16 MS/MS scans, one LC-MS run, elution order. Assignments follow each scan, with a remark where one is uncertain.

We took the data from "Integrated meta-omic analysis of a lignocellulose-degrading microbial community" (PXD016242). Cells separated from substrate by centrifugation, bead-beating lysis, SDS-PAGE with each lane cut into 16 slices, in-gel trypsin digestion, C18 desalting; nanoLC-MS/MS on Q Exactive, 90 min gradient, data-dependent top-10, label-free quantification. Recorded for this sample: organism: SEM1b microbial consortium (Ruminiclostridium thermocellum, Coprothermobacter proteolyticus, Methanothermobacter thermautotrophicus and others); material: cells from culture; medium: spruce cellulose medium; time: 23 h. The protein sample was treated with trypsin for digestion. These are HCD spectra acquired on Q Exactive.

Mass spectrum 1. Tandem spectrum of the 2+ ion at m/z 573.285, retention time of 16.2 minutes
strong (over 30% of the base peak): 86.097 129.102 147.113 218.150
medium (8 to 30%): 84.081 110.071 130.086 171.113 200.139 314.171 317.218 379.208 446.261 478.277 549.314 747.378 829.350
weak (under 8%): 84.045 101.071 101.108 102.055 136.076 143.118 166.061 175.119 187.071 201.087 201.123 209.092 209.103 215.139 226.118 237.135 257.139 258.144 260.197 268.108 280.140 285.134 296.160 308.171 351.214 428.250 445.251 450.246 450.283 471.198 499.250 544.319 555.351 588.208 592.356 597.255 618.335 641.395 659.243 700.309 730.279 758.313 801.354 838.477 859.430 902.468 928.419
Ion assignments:
y_1	147.113
y_2	218.150
y_3	317.218
y_4	446.261
y_5	597.255
b_2	171.113
b_4	379.208
b_5	478.277
b_6	549.314
b_7	700.309
b_8	829.350
b_9	928.419
y_1-H2O	129.102
y_1-NH3	130.086
y_2-H2O	200.139
y_2-NH3	201.123
y_4-H2O	428.250
a_2	143.118
a_4	351.214
a_5	450.283
a_8	801.354
internal AH	209.103
internal HV	237.135
internal AAH	280.140
internal AHV	308.171
immonium E-H2O	84.045
immonium K-NH3	84.081
immonium K	101.108
immonium E	102.055
immonium H	110.071
Sequence: VAAHVAC[Trioxidation]EVAK [highly likely]
Order not fixed by the main ion series: V1-A2, A3-H4

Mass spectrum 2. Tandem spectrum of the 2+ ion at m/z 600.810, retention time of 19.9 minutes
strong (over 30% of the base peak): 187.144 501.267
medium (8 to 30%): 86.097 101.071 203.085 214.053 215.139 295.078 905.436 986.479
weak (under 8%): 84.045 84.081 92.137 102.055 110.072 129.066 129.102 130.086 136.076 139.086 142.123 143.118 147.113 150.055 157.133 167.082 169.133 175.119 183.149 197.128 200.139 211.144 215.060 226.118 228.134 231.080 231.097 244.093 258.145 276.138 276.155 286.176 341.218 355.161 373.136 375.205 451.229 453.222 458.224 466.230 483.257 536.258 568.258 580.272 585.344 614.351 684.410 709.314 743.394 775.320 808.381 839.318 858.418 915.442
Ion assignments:
y_1	147.113
y_2	276.155
y_4	501.267
y_5	614.351
y_6	743.394
y_7	858.418
y_8	915.442
y_9	986.479
b_2	215.139
b_3	286.176
b_5	458.224
y_1-H2O	129.102
y_1-NH3	130.086
y_2-H2O	258.145
y_4-H2O	483.257
b_2-H2O	197.128
a_2	187.144
internal AG	129.066
internal LP-CO	183.149
internal LP	211.144
internal PQ	226.118
internal AGD	244.093
internal PQE	355.161
internal AGDQ[Deamidated]	373.136
immonium E-H2O	84.045
immonium K-NH3	84.081
immonium L/I	86.097
immonium Q	101.071
immonium E	102.055
Sequence: TIAGDQ[Deamidated]LPQEK [almost certain]
Order not fixed by the main ion series: T1-I2, P8-Q9

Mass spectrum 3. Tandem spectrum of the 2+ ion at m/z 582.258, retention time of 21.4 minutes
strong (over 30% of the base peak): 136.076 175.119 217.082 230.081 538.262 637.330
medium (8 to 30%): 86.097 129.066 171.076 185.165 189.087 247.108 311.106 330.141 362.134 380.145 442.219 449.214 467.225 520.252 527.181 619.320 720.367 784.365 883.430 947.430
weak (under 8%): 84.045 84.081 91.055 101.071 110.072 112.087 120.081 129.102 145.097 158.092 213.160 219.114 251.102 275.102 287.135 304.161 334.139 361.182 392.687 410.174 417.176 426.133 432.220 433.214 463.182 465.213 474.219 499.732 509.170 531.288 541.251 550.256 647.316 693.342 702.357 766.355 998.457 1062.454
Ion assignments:
y_1	175.119
y_2	304.161
y_6	784.365
y_6++	392.687
y_7	947.430
y_7++	474.219
y_8	1062.454
b_2	217.082
b_3	380.145
y_1-NH3	158.092
y_2-NH3	287.135
y_3-H2O	433.214
y_6-H2O	766.355
y_7-H2O++	465.213
b_3-H2O	362.134
a_2	189.087
immonium E-H2O	84.045
immonium R-NH3	112.087
immonium F	120.081
immonium Y	136.076
Sequence: TDYM[Dioxidation]VAFER [highly likely]
Order not fixed by the main ion series: M4-F7

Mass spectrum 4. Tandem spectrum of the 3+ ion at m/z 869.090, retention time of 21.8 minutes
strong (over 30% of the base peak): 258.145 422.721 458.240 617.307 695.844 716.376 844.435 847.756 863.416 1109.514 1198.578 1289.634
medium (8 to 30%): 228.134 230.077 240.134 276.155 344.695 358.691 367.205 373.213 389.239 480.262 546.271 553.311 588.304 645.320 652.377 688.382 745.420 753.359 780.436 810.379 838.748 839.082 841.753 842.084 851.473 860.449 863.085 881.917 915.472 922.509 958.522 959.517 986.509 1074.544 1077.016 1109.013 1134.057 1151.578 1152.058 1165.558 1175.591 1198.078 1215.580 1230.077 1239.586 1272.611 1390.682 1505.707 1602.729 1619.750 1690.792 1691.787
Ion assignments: no ion series assigned
Sequence: unassigned

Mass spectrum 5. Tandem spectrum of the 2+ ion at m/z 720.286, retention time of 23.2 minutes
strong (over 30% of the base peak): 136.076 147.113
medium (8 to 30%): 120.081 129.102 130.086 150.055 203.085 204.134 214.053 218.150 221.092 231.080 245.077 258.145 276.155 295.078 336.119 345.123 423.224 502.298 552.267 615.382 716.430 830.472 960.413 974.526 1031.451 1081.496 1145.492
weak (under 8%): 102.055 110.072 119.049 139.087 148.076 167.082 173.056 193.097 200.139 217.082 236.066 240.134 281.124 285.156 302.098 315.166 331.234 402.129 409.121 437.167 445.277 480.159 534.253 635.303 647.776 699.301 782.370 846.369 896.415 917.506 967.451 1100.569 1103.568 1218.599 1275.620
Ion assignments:
y_1	147.113
y_2	276.155
y_3	423.224
y_4	552.267
y_5	699.301
y_6	846.369
y_7	960.413
y_8	1031.451
y_9	1145.492
b_2	295.078
b_3	409.121
b_4	480.159
y_1-H2O	129.102
y_1-NH3	130.086
y_2-H2O	258.145
y_4-H2O	534.253
y_5-CH4SO	635.303
y_6-CH4SO	782.370
y_7-CH4SO	896.415
y_8-CH4SO	967.451
y_9-CH4SO	1081.496
immonium E	102.055
immonium F	120.081
Sequence: MM[Dioxidation]NANFM[Oxidation]EFEK [about even] or M[Dioxidation]MNANFM[Oxidation]EFEK [less likely]

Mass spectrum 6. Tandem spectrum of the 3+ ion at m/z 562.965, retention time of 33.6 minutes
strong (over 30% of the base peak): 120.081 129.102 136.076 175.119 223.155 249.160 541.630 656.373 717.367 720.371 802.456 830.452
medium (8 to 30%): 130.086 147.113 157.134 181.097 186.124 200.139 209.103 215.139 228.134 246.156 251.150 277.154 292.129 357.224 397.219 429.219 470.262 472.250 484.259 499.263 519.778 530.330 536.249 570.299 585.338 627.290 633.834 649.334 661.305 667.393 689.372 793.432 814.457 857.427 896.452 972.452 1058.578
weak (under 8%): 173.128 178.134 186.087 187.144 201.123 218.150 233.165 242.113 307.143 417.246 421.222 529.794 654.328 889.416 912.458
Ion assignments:
y_1	175.119
y_3	417.246
y_4	530.330
y_5	667.393
y_6	814.457
y_8	1058.578
y_8++	529.794
b_2	251.150
b_5	627.290
a_2	223.155
immonium F	120.081
Sequence: HITM[Oxidation]QPFFHILER at M+2 [highly likely]
Order not fixed by the main ion series: H1-I2, T3-Q5, P6-F7, L11-E12

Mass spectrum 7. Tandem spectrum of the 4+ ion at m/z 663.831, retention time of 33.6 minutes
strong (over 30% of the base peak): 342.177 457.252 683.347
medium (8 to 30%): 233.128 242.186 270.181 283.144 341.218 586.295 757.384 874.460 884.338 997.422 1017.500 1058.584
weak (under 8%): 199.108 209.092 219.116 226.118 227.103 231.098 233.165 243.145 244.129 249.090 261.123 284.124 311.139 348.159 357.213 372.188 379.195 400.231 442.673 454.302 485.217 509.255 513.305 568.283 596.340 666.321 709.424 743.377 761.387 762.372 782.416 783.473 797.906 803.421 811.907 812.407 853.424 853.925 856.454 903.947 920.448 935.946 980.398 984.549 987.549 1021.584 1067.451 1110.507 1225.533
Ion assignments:
y_4	400.231
y_5	457.252
y_6	586.295
y_7	683.347
y_7++	342.177
y_8	782.416
b_2	243.145
b_3	372.188
b_8	884.338
b_8++	442.673
b_9	997.422
b_10	1110.507
b_11	1225.533
b_14++	762.372
b_15++	811.907
b_17++	935.946
y_6-H2O	568.283
y_7-NH3	666.321
b_2-NH3	226.118
b_9-NH3	980.398
b_16-H2O++	853.424
internal PE-CO	199.108
internal PE-H2O	209.092
internal PE	227.103
internal KI	242.186
internal DK	244.129
internal TM[Oxidation]	249.090
internal IGV	270.181
internal PEG	284.124
internal VTM[Oxidation]	348.159
internal IDK	357.213
b_15++ 13C	812.407
b_16-H2O++ 13C	853.925
Sequence: NKEENGN[Ammonia-loss]DLIDKIGVTM[Oxidation]VPEGPAGR [less likely] or NKEEN[Ammonia-loss]GNDLIDKIGVTM[Oxidation]VPEGPAGR [less likely]

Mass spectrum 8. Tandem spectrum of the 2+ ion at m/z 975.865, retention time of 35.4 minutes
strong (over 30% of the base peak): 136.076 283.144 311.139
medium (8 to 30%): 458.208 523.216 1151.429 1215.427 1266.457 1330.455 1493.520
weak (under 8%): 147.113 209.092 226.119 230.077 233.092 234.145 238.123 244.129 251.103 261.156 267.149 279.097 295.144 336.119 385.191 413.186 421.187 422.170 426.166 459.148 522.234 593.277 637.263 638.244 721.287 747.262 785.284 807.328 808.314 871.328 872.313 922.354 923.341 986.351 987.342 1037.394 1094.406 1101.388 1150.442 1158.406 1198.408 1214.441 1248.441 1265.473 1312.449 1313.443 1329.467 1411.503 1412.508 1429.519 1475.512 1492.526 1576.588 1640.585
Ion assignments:
y_1	147.113
y_3	422.170
y_4	523.216
y_5	638.244
y_6	785.284
y_7	872.313
y_8	987.342
y_9	1101.388
y_10	1158.406
y_11	1215.427
y_12	1330.455
y_13	1493.520
y_13++	747.262
y_14	1640.585
b_2	311.139
b_3	458.208
y_2-H2O	244.129
y_6-CH4SO	721.287
y_7-CH4SO	808.314
y_8-CH4SO	923.341
y_10-CH4SO	1094.406
y_11-CH4SO	1151.429
y_11-NH3	1198.408
y_12-CH4SO	1266.457
y_12-H2O	1312.449
y_13-CH4SO	1429.519
y_13-H2O	1475.512
y_14-CH4SO	1576.588
a_2	283.144
internal ND	230.077
internal YN[Deamidated]-CO	251.103
internal FF-CO	267.149
internal YN[Deamidated]	279.097
internal FF	295.144
internal YN[Deamidated]G	336.119
internal FYN[Deamidated]	426.166
immonium Y	136.076
y_12-H2O 13C	1313.443
Sequence: YFFYN[Deamidated]GGNDSM[Oxidation]DTC[Carbamidomethyl]N[Deamidated]K [more likely than not] or YFFYN[Deamidated]GGN[Deamidated]DSM[Oxidation]DTC[Carbamidomethyl]NK [less likely]

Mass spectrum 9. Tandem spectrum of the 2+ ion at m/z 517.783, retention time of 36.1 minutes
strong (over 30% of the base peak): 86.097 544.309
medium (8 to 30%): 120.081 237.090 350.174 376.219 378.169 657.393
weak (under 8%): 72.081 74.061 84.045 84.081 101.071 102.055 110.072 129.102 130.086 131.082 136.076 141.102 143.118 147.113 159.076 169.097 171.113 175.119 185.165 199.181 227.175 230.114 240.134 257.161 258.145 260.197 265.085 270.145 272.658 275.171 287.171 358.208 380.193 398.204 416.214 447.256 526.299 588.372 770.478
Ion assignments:
y_1	147.113
y_2	275.171
y_3	376.219
y_4	447.256
y_5	544.309
y_5++	272.658
y_6	657.393
y_7	770.478
b_2	265.085
b_3	378.169
y_1-H2O	129.102
y_1-NH3	130.086
y_2-H2O	257.161
y_2-NH3	258.145
y_3-H2O	358.208
y_5-H2O	526.299
a_2	237.090
a_3	350.174
internal PA-CO	141.102
internal PA	169.097
internal II-CO	199.181
internal II	227.175
internal TQ	230.114
internal PAT	270.145
internal PATQ	398.204
immonium T	74.061
immonium Q-NH3	84.045
immonium K-NH3	84.081
immonium L/I	86.097
immonium Q	101.071
Sequence: C[Trioxidation]IIIPATQK [highly likely]
Order not fixed by the main ion series: C1-I2

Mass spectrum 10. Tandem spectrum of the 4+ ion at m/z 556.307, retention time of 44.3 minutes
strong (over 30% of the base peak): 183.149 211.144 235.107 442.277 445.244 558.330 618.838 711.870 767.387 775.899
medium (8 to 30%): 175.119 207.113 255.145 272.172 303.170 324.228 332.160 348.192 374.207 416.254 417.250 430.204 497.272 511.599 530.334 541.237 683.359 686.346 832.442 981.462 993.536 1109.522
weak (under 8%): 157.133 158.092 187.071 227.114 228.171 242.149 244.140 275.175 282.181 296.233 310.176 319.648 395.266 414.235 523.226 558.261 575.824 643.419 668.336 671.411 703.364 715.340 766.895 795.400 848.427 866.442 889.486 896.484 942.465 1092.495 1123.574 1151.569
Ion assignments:
y_1	175.119
y_2	272.172
y_4	442.277
y_6	686.346
y_8	896.484
y_9	993.536
y_9++	497.272
y_11++	618.838
y_12++	683.359
y_13++	711.870
y_14++	775.899
y_15++	832.442
b_2	235.107
b_3	348.192
b_4	445.244
b_5	558.330
b_6	671.411
y_1-NH3	158.092
y_2-NH3	255.145
y_6-H2O	668.336
y_14-H2O++	766.895
y_14-NH3++	767.387
a_2	207.113
a_4	417.250
a_5	530.334
a_6	643.419
internal LP-CO	183.149
internal GE	187.071
internal LP	211.144
internal IQ	242.149
internal SR	244.140
internal ALP	282.181
internal LPL	324.228
internal ALPL	395.266
internal GESR	430.204
Sequence: YALPLIQGESRPPIEDGLPR at M+1 [almost certain]
Order not fixed by the main ion series: Y1-A2, S10-R11, P13-I14, E15-D16, G17-L18

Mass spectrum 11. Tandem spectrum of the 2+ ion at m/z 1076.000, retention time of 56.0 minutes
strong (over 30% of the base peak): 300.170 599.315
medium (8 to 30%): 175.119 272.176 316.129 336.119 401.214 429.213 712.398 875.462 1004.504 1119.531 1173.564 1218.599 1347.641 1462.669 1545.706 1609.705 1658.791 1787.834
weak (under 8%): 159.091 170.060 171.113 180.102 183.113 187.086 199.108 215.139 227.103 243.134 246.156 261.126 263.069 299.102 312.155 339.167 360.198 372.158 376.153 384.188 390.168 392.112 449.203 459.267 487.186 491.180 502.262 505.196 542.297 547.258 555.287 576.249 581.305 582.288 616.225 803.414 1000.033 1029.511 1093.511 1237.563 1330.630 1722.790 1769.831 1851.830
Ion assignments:
y_1	175.119
y_3	401.214
y_4	502.262
y_5	599.315
y_6	712.398
y_7	875.462
y_12	1462.669
y_13	1609.705
y_14	1722.790
y_15	1851.830
b_2	300.170
b_3	429.213
b_4	542.297
y_3-NH3	384.188
y_5-H2O	581.305
y_5-NH3	582.288
y_13-CH4SO	1545.706
y_14-CH4SO	1658.791
y_15-CH4SO	1787.834
a_2	272.176
internal PT-CO	171.113
internal PT	199.108
internal EL-CO	215.139
internal PE	227.103
internal EL	243.134
internal LM[Oxidation]	261.126
internal WE	316.129
internal ELM[Oxidation]-H2O	372.158
internal ELM[Oxidation]	390.168
internal M[Oxidation]EQ[Deamidated]V	505.196
internal WELM[Oxidation]	576.249
immonium W	159.091
Sequence: IWELM[Oxidation]EQ[Deamidated]VDN[Deamidated]YIPTPER [highly likely]
Order not fixed by the main ion series: I1-W2, E6-N10, P15-E16

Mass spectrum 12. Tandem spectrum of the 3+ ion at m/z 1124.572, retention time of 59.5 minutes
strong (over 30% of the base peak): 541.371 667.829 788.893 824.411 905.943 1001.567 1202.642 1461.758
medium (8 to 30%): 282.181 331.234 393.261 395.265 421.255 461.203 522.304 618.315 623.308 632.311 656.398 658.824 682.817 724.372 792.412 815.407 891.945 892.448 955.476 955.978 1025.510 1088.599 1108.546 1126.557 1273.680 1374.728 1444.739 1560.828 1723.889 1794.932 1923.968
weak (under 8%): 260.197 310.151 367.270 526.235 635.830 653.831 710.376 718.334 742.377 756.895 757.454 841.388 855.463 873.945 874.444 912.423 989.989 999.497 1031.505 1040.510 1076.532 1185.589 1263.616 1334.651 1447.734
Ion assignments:
y_2	260.197
y_3	331.234
y_5	541.371
y_6	656.398
y_9	1001.567
y_10	1088.599
y_11	1202.642
y_12	1273.680
y_13	1374.728
y_14	1461.758
y_15	1560.828
y_16	1723.889
y_17	1794.932
y_18	1923.968
b_4	421.255
b_5	522.304
b_8	841.388
b_9	912.423
b_10	1025.510
b_11	1126.557
b_12	1263.616
b_12++	632.311
b_13	1334.651
b_13++	667.829
b_14	1447.734
b_14++	724.372
b_15++	788.893
b_16++	824.411
b_17++	905.943
b_18++	955.476
y_14-NH3	1444.739
b_11-H2O	1108.546
b_12-H2O++	623.308
b_13-H2O++	658.824
b_16-H2O++	815.407
b_19-H2O++	989.989
b_20-H2O++	1040.510
a_4	393.261
internal PLA	282.181
internal AHT	310.151
internal PLAI	395.265
internal PFTD	461.203
b_18++ 13C	955.978
Sequence: LVAHTGM[Oxidation]DALTHAIEAYVSTANSPFTDPLAIK at M+1 [almost certain]
Order not fixed by the main ion series: L1-H4, G6-D8, P24-T26, P28-L29, I31-K32

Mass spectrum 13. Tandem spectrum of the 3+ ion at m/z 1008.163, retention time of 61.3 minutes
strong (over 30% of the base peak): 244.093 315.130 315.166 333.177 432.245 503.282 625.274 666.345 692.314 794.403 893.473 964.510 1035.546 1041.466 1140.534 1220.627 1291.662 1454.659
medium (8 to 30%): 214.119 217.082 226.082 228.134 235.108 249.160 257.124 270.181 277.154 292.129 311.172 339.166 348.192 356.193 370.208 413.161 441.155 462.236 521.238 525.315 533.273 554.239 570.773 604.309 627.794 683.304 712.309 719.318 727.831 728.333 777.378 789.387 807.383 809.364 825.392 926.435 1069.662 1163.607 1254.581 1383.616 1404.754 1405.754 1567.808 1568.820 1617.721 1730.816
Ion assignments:
y_3	333.177
y_4	432.245
y_5	503.282
y_6	666.345
y_7	794.403
y_8	893.473
y_9	964.510
y_10	1035.546
y_11	1163.607
y_12	1220.627
y_13	1291.662
y_14	1404.754
y_15	1567.808
b_14++	728.333
y_3-H2O	315.166
y_7-NH3	777.378
b_14-H2O++	719.318
internal VN	214.119
internal TD	217.082
internal NE-H2O	226.082
internal VQ	228.134
internal AY	235.108
internal NE	244.093
internal YL-CO	249.160
internal AGQ	257.124
internal YL	277.154
internal QY	292.129
internal NEA	315.130
internal AYL	348.192
internal LAGQ	370.208
internal AVQY	462.236
y_14 13C	1405.754
y_15 13C	1568.820
Sequence: C[Carbamidomethyl]AAH[Oxidation]VASLTDVNEAYLAGQAAVQYAVEGK [less likely]

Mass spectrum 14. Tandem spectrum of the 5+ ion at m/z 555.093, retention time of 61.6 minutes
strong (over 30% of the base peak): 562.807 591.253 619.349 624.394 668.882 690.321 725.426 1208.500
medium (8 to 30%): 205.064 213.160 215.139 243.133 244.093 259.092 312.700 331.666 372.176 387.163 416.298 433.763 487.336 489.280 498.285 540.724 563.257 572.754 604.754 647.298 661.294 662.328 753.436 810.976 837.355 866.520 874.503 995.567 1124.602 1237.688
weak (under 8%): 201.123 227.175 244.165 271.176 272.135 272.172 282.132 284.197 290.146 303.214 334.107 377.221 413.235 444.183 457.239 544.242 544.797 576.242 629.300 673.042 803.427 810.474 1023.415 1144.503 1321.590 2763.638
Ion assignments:
y_2	303.214
y_3	416.298
y_4	487.336
y_5	624.394
y_5++	312.700
y_11++	668.882
y_12++	725.426
y_14++	810.474
y_16++	874.503
y_14++ 13C	810.976
Sequence: ERDGFVMGEGAGILILEELDHALKR at M+3 [highly likely]
Order not fixed by the main ion series: E1-E9, G10-A11, G12-I13, I15-D20, K24-R25

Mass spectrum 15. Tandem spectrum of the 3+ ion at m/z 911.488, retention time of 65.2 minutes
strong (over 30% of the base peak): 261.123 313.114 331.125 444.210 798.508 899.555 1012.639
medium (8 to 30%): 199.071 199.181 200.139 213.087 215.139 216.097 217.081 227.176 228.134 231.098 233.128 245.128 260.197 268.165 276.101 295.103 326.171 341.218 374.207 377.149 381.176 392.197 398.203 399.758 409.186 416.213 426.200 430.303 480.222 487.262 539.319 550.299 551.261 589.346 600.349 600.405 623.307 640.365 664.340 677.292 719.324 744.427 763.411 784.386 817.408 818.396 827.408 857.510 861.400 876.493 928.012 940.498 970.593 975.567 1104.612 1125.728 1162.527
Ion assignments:
y_2	260.197
y_4	430.303
y_6	600.405
y_8	798.508
y_8++	399.758
y_9	899.555
y_10	1012.639
y_11	1125.728
b_2	217.081
b_3	331.125
b_4	444.210
b_7	817.408
b_10	1162.527
b_2-H2O	199.071
b_3-H2O	313.114
b_4-H2O	426.200
a_4	416.213
internal LL-CO	199.181
internal NI-CO	200.139
internal TE-H2O	213.087
internal IT	215.139
internal NT	216.097
internal LL	227.176
internal NI	228.134
internal TE	231.098
internal PY-CO	233.128
internal PY	261.123
internal GLGI	341.218
internal IPY	374.207
internal PTGLGI	539.319
internal PYITED	719.324
Sequence: ESNIPYITEDVNTELLTPTGLGIIK at M+2 [about even] or ESNIPYITEDVN[Deamidated]TELLTPTGLGIIK at M+1 [about even]

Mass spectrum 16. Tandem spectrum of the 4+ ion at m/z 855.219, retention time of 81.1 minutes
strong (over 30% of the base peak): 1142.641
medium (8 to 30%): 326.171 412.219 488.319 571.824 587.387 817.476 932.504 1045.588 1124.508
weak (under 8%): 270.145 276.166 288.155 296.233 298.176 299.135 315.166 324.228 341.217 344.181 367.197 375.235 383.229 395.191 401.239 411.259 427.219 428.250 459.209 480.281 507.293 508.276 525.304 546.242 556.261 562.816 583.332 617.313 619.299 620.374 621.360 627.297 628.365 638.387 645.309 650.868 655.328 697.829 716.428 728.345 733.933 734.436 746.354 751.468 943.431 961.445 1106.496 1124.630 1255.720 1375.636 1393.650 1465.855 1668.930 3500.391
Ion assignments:
y_2	276.166
y_3	375.235
y_4	488.319
y_5	587.387
y_6	716.428
y_7	817.476
y_8	932.504
y_9	1045.588
y_10	1142.641
y_10++	571.824
y_11	1255.720
y_11++	628.365
y_13	1465.855
b_3	344.181
b_4	459.209
b_5	546.242
b_6	645.309
b_7	746.354
b_9	961.445
b_10	1124.508
y_10-H2O	1124.630
y_10-H2O++	562.816
b_3-H2O	326.171
b_6-H2O	627.297
b_7-H2O	728.345
b_9-H2O	943.431
b_10-H2O	1106.496
b_13-H2O	1393.650
a_6	617.313
internal SVT-H2O	270.145
internal SVT	288.155
internal SPL	298.176
internal NSP	299.135
internal INS	315.166
internal PLI	324.228
internal LIN	341.217
internal LSSI	401.239
internal SPLI	411.259
internal INSP	412.219
internal PLDT	427.219
internal LINS	428.250
internal PLDTE	556.261
internal PLDTEV	655.328
Sequence: TEIDSVTSQYLSSILINSPLIPLDTEVIVTR at M+1 [highly likely]
Order not fixed by the main ion series: T1-I3, S8-Q9, L11-S18, P19-L20, T30-R31